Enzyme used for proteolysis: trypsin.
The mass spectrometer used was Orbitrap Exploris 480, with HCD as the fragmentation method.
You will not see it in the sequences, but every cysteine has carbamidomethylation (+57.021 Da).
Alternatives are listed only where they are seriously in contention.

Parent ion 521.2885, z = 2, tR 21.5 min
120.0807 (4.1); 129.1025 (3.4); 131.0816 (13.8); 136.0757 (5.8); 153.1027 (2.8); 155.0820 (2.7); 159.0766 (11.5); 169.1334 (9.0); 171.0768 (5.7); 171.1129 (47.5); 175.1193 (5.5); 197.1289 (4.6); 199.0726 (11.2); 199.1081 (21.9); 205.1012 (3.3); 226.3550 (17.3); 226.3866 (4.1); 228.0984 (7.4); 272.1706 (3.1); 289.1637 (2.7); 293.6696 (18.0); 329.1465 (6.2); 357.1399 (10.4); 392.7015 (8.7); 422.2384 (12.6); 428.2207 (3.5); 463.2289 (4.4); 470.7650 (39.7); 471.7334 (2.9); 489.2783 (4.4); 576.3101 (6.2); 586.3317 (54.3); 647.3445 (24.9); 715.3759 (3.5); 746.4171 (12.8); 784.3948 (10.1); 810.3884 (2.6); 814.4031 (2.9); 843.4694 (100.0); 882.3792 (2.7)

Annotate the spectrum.
y1 = 175.1193; y4 = 463.2289; y5 = 576.3101; y6 = 647.3445; y7 = 746.4171; y8 = 843.4694; y8(2+) = 422.2384; y9(2+) = 470.7650; b2 = 199.1081; a2 = 171.1129; PV-28 internal = 169.1334; PV internal = 197.1289

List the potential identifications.
TPPVALNSSR
P(correct): 0.99

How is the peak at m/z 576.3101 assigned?
You are looking at y5 at m/z 576.3101, which corresponds to the last 5 residues (LNSSR), charge 1+.

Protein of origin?
Serine/arginine repetitive matrix protein 2 (SRRM2, Q9UQ35), residues 2104 to 2113.

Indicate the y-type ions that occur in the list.
y1, y4, y5, y6, y7, y8 and y9.

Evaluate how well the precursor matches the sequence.
Theory gives m/z 521.2880; the error is then +0.9 ppm.